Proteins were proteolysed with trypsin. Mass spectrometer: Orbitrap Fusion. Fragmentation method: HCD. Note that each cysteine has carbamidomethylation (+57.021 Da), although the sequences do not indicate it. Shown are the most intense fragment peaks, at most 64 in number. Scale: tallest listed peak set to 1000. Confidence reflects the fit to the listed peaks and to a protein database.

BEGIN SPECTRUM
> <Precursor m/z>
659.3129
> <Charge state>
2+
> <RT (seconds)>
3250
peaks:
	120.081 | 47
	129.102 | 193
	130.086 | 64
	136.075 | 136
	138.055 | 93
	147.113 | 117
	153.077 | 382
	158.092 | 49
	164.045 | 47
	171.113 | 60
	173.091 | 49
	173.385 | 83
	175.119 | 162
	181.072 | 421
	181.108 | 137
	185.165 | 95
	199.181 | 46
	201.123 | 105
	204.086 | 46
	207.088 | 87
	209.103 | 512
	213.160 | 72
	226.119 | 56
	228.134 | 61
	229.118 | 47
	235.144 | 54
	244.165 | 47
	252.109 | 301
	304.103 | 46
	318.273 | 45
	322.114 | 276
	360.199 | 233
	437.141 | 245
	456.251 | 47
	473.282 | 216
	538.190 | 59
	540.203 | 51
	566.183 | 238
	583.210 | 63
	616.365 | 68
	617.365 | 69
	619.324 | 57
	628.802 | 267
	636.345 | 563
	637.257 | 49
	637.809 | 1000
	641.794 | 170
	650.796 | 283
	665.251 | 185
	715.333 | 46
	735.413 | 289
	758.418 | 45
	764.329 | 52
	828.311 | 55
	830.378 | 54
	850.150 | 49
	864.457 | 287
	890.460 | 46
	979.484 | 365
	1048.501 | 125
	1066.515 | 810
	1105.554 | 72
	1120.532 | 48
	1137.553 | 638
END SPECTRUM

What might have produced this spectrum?
(+43.01)-HASDEVYLGQR
P(correct): 0.90

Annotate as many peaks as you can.
136.075 → Y immonium
153.077 → a1
158.092 → y1-17
171.113 → int LG
175.119 → y1
181.072 → b1
201.123 → int EV-28
229.118 → int EV
252.109 → b2
360.199 → y3
456.251 → y4-17
473.282 → y4
583.210 → b5
619.324 → y5-17
636.345 → y5
650.796 → precursor-17^2+
735.413 → y6
864.457 → y7
979.484 → y8
1048.501 → y9-18
1066.515 → y9
1120.532 → y10-17
1137.553 → y10

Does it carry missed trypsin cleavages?
Missed cleavages: none.

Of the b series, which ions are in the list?
b1, b2 and b5.

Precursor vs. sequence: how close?
That is an error of +0.2 ppm, since the calculated m/z is 659.3127.

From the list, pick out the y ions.
y1, y3, y4, y5, y6, y7, y8, y9 and y10.